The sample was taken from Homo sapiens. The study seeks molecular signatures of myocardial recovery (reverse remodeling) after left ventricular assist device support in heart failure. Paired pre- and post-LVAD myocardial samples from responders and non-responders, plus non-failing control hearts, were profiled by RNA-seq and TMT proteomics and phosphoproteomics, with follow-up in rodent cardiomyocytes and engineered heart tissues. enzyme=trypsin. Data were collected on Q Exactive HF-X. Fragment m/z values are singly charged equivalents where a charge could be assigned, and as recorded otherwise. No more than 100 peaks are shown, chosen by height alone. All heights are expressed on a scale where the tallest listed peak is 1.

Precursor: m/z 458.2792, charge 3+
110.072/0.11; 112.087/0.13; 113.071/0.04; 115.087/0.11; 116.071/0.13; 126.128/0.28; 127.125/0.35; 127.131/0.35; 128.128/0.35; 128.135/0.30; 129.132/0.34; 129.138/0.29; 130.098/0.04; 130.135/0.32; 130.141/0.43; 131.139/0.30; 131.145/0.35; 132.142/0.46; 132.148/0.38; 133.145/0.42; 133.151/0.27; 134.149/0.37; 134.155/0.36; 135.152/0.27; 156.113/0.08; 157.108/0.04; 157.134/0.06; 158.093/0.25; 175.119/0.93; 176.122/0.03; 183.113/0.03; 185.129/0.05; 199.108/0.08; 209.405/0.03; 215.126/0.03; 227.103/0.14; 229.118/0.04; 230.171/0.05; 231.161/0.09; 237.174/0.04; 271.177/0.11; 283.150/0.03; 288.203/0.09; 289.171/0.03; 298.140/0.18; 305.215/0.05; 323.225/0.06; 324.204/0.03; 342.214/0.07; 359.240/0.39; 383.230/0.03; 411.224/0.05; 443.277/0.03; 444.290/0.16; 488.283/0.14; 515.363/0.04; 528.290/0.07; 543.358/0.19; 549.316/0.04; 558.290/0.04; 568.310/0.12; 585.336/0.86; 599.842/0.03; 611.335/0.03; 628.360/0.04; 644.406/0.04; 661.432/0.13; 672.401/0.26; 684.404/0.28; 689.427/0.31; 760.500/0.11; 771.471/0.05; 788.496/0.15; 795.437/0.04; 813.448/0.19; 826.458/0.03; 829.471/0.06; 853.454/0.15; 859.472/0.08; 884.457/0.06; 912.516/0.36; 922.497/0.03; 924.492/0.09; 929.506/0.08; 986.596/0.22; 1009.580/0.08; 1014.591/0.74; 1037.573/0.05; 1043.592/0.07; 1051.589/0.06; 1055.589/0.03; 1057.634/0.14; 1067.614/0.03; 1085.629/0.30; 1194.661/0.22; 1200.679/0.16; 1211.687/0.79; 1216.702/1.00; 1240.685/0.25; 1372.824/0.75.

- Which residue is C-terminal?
  R, arginine.

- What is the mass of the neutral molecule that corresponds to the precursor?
  1371.816 Da, calculated as (m/z − 1.00728) × 3.

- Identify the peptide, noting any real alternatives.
  #1 [+304.2071]-RVEVPEALR - confident, 99%

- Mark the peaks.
  y1 at 175.119 | y5 at 585.336 | precursor at 1372.824 | b6 at 1014.591 | reporter ion at 132.142 | reporter ion at 130.141 | reporter ion at 133.145 | y3 at 359.240 | reporter ion at 132.148 | reporter ion at 134.149 | reporter ion at 134.155 | y8 at 912.516 | reporter ion at 128.128 | reporter ion at 127.125 | reporter ion at 131.145 | reporter ion at 127.131 | reporter ion at 129.132 | reporter ion at 130.135 | b3 at 689.427 | reporter ion at 128.135 | reporter ion at 131.139 | b7 at 1085.629 | reporter ion at 129.138 | reporter ion at 126.128 | y6 at 684.404 | reporter ion at 135.152 | reporter ion at 133.151 | b3-NH3 at 672.401 | y1-NH3 at 158.093 | a6 at 986.596 | y7 at 813.448 | b2-NH3 at 543.358 | internal PEA at 298.140 | b4 at 788.496 | internal PE at 227.103 | y4 at 488.283 | a7 at 1057.634 | imm(R-NH3) at 112.087 | a3 at 661.432 | y5-NH3 at 568.310 | y2-NH3 at 271.177 | a4 at 760.500 | y2 at 288.203 | b1++ at 231.161 | internal PE-CO at 199.108 | y3-NH3 at 342.214 | internal AL-CO at 157.134 | internal PEAL at 411.224 | internal AL at 185.129 | cleaved tag at 305.215 | b4-NH3 at 771.471 | y1-H2O at 157.108 | internal VE at 229.118 | y7-H2O at 795.437 | y1 M+1 at 176.122 | b7-H2O at 1067.614 | b5++ at 443.277